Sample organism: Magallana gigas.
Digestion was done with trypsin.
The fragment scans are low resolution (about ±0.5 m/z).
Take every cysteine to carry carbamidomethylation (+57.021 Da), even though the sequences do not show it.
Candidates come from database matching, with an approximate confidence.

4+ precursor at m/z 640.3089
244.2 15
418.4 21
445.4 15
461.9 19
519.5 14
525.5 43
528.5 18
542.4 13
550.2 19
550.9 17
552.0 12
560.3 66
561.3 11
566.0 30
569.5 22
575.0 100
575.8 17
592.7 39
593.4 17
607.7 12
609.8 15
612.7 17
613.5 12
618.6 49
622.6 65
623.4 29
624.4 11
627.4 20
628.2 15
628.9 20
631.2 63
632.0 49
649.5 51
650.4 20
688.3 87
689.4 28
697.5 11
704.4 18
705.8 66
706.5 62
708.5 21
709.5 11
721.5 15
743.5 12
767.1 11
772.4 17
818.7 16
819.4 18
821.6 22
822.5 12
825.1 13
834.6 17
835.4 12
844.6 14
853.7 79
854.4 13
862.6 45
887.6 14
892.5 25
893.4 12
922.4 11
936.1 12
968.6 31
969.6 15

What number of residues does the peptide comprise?
Residue count: 21.

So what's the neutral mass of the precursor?
2557.206 Da, where the mass equals 4 times (m/z − 1.00728).

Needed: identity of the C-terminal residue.
Lysine, K.

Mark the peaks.
y2: 244.2
y7(2+): 418.4
y4: 445.4
y8(2+): 461.9
b8(2+): 528.5
y5: 560.3
y5 isotope: 561.3
y10(2+): 575.0
b9(2+): 592.7
y11(2+): 631.2
b10(2+): 649.5
y6: 688.3
y6 isotope: 689.4
b11(2+): 705.8
b14-H2O(2+): 853.7
b14(2+): 862.6
b7: 892.5
b7 isotope: 893.4
y8: 922.4
b15(2+): 936.1

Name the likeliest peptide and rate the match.
WFDKDTVYEILPESFQDSNPK
Conf.: 0.99